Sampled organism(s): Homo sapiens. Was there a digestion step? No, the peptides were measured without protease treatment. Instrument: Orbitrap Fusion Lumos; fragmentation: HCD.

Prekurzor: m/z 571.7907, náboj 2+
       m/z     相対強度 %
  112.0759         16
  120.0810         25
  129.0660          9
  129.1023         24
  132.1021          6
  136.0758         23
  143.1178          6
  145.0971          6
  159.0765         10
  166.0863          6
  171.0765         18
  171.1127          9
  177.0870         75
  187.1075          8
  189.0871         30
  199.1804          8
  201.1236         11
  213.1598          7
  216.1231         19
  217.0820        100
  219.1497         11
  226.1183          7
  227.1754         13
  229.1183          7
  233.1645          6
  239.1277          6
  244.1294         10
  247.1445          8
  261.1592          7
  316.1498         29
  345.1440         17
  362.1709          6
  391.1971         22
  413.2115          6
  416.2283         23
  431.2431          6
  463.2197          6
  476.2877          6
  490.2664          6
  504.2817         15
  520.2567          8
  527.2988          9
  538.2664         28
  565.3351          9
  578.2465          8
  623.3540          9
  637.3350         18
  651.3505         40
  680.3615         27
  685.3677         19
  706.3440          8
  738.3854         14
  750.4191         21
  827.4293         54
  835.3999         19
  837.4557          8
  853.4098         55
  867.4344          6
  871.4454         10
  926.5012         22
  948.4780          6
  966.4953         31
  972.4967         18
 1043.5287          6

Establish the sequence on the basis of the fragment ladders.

With m/z 571.7907 and charge 2+, the precursor has a neutral mass of 1141.567 Da.

y ladder from the C-terminus, baseline water + proton = 19.018:
y2 177.0870: +158.0692 = a gap that could be A + S, or G + T
y? 565.3351: +388.2481 = residues not identified by this step
y? 680.3615: +115.0264 = D
y? 827.4293: +147.0678 = F
y? 926.5012: +99.0719 = V
Last y -> MH+ (whole peptide): 216.07 = a gap that could be D + T, or E + S

In the b series, reading runs from the N-terminus and begins at a proton (1.007):
b2 217.0820: +216.0747 = a gap that could be C + L/I, or D + T, or E + S
b3 316.1498: +99.0678 = V
b4 463.2197: +147.0699 = F
b5 578.2465: +115.0268 = D
b6 706.3440: +128.0975 = K
b7 853.4098: +147.0658 = F
b8 966.4953: +113.0855 = L/I
Difference between MH+ less water and the last b ion: 158.07 = a gap that could be A + S, or G + T

The steps fix [216.0747]VFDKFL[158.0692], where a mass stands for residues that they leave open. Any L could be I.

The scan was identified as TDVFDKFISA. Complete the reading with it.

216.0747 = TD (calculated 216.075)
158.0692 = SA (calculated 158.069)
The whole peptide comes to 1141.566 Da, against 1141.567 measured.

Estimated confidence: confident, 99%
Ions assigned: 120.0810 imm(F); 159.0765 y2-H2O; 177.0870 y2; 189.0871 a2; 201.1236 int. IS; 217.0820 b2; 219.1497 int. VF-CO; 233.1645 int. FI-CO; 244.1294 int. DK; 247.1445 int. VF; 261.1592 int. FI; 316.1498 b3; 362.1709 int. DVF; 391.1971 int. FDK; 463.2197 b4; 476.2877 int. KFIS; 490.2664 int. VFDK; 504.2817 int. DKFI; 538.2664 int. FDKF; 565.3351 y5; 578.2465 b5; 680.3615 y6; 706.3440 b6; 827.4293 y7; 835.3999 b7-H2O; 853.4098 b7; 926.5012 y8; 948.4780 b8-H2O; 966.4953 b8